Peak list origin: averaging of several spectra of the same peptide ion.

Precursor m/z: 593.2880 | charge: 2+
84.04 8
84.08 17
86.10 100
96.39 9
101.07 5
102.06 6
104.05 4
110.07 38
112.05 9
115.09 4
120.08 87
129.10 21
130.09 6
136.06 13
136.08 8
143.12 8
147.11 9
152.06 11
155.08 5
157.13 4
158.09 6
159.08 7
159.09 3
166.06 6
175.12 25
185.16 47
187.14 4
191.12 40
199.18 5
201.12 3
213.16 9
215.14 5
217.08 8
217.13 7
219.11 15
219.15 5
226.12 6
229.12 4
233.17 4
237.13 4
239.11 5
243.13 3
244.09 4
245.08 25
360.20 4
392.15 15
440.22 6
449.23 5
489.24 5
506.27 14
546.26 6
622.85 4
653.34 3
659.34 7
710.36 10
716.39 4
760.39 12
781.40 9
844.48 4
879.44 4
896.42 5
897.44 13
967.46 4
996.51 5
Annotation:
m/z 175.12: y1 +R
m/z 506.27: y4 +PFS
m/z 653.34: y5 +F
m/z 710.36: y6 +G
m/z 781.40: y7 +A
m/z 896.42: y8 +N(+0.98)
m/z 967.46: y9 +A
m/z 219.11: b2 +AF
m/z 158.09: y1-17
m/z 489.24: y4-17
m/z 191.12: a2
m/z 244.09: N(+0.98)AG internal
m/z 120.08: imm. F
ID: AFAN(+0.98)AGFPFSR
Est. probability: 99%
Could also be: none close
Mods: deamidation on N4 | Calculated monoisotopic mass: 1184.5615 Da | Species: Escherichia coli

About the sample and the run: Material from Escherichia coli was analysed. The technique used to fragment the peptides was HCD.